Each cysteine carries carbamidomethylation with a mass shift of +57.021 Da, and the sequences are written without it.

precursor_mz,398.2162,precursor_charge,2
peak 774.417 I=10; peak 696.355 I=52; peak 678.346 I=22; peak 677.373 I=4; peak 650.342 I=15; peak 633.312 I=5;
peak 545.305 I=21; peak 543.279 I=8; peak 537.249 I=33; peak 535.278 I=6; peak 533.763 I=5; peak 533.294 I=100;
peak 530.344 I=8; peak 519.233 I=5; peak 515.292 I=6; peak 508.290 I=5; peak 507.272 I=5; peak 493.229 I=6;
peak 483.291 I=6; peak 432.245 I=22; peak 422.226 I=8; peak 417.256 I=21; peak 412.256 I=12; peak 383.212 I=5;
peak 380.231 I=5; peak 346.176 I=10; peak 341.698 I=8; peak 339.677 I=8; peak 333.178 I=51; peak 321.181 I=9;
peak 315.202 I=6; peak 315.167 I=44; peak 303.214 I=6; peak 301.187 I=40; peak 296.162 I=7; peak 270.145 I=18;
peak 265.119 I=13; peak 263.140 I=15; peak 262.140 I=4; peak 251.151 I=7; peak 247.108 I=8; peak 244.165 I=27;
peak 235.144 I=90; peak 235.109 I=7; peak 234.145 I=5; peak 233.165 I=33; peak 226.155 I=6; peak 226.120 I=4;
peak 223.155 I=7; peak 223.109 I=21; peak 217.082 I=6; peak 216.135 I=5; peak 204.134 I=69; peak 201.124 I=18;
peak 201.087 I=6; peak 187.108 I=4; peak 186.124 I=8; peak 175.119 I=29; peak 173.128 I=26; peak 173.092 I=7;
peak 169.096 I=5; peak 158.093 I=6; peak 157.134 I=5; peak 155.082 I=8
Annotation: y2 +GK at 204.134; y3 +E at 333.178; y4 +V at 432.245; y5 +T at 533.294; y6 +Y at 696.355; b2 +VY at 263.140; y2-18 at 186.124; y2-17 at 187.108; y3-18 at 315.167; y6-18 at 678.346; y6-18(2+) at 339.677; b3-18 at 346.176; a2 at 235.144; TV-28 internal at 173.128; TV internal at 201.124; YT-18 internal at 247.108; YT internal at 265.119; YTVE internal at 493.229
Candidates, best first:
  VYTVEGK	99%
Theoretical neutral mass: 794.4174 Da; Precursor mass error: +0.5 ppm; Bond coverage: 5 of 6; Measured neutral mass: 794.418 Da

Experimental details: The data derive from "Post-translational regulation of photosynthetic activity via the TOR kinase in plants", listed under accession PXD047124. The biological source of the sample is Nicotiana benthamiana. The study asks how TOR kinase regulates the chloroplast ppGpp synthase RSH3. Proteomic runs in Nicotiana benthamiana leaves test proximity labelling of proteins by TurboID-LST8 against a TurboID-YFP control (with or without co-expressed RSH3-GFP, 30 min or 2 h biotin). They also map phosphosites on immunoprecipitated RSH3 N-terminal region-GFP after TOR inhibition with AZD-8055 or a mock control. Enzyme used for proteolysis: trypsin. Acquired on Q Exactive with HCD.